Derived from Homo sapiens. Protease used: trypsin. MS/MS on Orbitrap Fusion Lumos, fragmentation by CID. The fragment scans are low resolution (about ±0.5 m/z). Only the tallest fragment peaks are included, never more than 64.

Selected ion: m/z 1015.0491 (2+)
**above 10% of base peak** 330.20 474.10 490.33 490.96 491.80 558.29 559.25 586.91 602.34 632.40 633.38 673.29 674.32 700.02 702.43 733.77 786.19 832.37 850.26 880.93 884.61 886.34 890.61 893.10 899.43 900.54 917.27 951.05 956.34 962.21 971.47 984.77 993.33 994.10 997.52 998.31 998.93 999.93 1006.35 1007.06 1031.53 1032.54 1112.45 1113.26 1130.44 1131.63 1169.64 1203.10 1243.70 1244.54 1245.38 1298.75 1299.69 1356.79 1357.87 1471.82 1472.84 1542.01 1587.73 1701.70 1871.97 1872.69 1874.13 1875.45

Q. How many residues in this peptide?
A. It has 15 residues.

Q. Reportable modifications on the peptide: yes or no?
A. Yep: a TMT 6/10/11-plex tag on the N-terminus.

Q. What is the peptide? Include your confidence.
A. (tmt)-VNDDIIVNWVNETLR
Probability correct: 0.99

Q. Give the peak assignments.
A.
| m/z | ion |
|---|---|
| 673.29 | b4 |
| 558.29 | b3 |
| 1356.79 | y11 |
| 786.19 | b5 |
| 674.32 | b4 iso1 |
| 899.43 | b6 |
| 1130.44 | y9 |
| 559.25 | b3 iso1 |
| 1131.63 | y9 iso1 |
| 1031.53 | y8 |
| 1006.35 | parent-H2O²⁺ |
| 1471.82 | y12 |
| 1032.54 | y8 iso1 |
| 1112.45 | b8 or y9-H2O |
| 1298.75 | b9 |
| 917.27 | y7 |
| 1243.70 | y10 |
| 1299.69 | b9 iso1 |
| 632.40 | y5 |

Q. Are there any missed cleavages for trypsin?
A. No site was missed.